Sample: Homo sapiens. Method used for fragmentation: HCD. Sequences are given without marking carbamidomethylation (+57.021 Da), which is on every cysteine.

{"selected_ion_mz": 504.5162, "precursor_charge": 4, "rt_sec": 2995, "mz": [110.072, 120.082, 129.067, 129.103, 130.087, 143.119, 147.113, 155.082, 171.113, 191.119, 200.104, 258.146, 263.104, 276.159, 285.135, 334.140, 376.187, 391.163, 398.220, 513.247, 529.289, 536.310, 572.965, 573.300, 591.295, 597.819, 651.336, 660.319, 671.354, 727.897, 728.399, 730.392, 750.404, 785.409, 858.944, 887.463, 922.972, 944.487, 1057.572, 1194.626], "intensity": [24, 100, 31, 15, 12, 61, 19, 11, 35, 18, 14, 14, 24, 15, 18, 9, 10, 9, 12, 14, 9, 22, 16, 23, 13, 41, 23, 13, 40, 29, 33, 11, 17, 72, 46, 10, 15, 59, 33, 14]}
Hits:
  VAGAFDLFHIGHVDFLEK (99%)
Modifications: none
Calculated monoisotopic mass: 2014.0312 Da
Precursor mass error: +2.2 ppm
Explained intensity: 93%
Observed mass: 2014.036 Da
Marked peaks:
| m/z | ion |
|---|---|
| 147.113 | y1 |
| 276.159 | y2 |
| 536.310 | y4 |
| 651.336 | y5 |
| 750.404 | y6 |
| 887.463 | y7 |
| 944.487 | y8 |
| 1057.572 | y9 |
| 529.289 | y9 2+ |
| 1194.626 | y10 |
| 597.819 | y10 2+ |
| 671.354 | y11 2+ |
| 727.897 | y12 2+ |
| 785.409 | y13 2+ |
| 858.944 | y14 2+ |
| 572.965 | y14 3+ |
| 922.972 | y16 2+ |
| 171.113 | b2 |
| 129.103 | y1-H2O |
| 130.087 | y1-NH3 |
| 258.146 | y2-H2O |
| 143.119 | a2 |
| 129.067 | int(AG) |
| 200.104 | int(AGA) |
| 263.104 | int(FD) |
| 285.135 | int(FH) |
| 334.140 | int(AFD) |
| 376.187 | int(FDL) |
| 391.163 | int(GAFD) |
| 398.220 | int(LFH) |
| 513.247 | int(DLFH) |
| 110.072 | immonium H |
| 120.082 | immonium F |
| 573.300 | y14 3+ 13C |
| 728.399 | y12 2+ 13C |